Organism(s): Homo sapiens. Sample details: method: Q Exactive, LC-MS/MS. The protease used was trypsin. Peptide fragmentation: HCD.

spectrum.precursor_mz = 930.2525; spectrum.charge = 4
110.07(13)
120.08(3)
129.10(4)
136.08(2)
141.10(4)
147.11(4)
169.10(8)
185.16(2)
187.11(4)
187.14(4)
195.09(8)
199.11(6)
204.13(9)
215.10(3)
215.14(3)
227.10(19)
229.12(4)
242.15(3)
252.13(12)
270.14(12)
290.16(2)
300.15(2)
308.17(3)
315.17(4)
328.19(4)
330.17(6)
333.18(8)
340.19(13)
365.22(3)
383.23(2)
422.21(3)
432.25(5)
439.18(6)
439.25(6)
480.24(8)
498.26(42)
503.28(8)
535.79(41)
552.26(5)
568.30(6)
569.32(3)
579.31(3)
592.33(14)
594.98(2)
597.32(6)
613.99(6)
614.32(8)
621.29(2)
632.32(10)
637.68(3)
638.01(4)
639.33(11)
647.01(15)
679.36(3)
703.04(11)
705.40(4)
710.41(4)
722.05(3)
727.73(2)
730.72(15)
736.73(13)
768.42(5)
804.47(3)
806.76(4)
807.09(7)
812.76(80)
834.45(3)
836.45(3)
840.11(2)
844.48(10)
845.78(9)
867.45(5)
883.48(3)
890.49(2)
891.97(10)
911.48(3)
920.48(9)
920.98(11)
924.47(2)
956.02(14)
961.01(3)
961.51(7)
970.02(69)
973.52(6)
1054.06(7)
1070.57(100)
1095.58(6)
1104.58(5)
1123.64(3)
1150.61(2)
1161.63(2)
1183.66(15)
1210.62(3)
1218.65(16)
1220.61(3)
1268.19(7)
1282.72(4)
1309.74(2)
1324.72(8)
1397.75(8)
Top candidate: HGLNGILVSNHGARQLDGVPATIDVLPEIVEAVEGK (99%)
Error: -1.1 ppm
Intensity explained: 84%
Source protein: 2-Hydroxyacid oxidase 1 (HAO1, Q9UJM8)
Position in protein: 250-285
Protein's organism: Homo sapiens
Peaks accounted for:
1070.57 → y10
812.76 → b24^3
970.02 → b19^2
498.26 → int. PATID
535.79 → y10^2
227.10 → int. PE
1218.65 → b24^2
647.01 → b19^3
1183.66 → y11
736.73 → b22^3
340.19 → int. LPE
110.07 → Imm-H
252.13 → int. PAT-18
270.14 → int. PAT
920.98 → b18^2 iso1
703.04 → b21^3
639.33 → int. PEIVEA
632.32 → y6
891.97 → b17^2
844.48 → y8
845.78 → b25^3
920.48 → b18^2
204.13 → y2
1324.72 → b26^2
333.18 → y3
1397.75 → y13
169.10 → int. PA
503.28 → y5
195.09 → b2
614.32 → b18^3 iso1
961.51 → b19-17^2
1054.06 → b21^2
330.17 → int. TID
597.32 → int. PATIDV
199.11 → int. PE-28
439.25 → int. VLPE
613.99 → b18^3
1095.58 → b22-18^2
568.30 → int. PEIVE
973.52 → y9
432.25 → y4
1104.58 → b22^2
1282.72 → y12
315.17 → y3-18
328.19 → int. IDV
141.10 → int. PA-28
187.14 → int. TI-28
187.11 → y2-17
229.12 → int. LD
129.10 → y1-18
705.40 → b7
147.11 → y1
679.36 → b20^3
834.45 → b16^2
961.01 → b19-18^2
308.17 → b3
804.47 → b8
215.14 → int. TI
883.48 → b26^3
911.48 → b18-18^2
242.15 → int. QL
215.10 → int. DV
422.21 → b4
594.98 → b17^3
890.49 → y17^2
290.16 → b3-18
383.23 → int. PATI
300.15 → int. VEA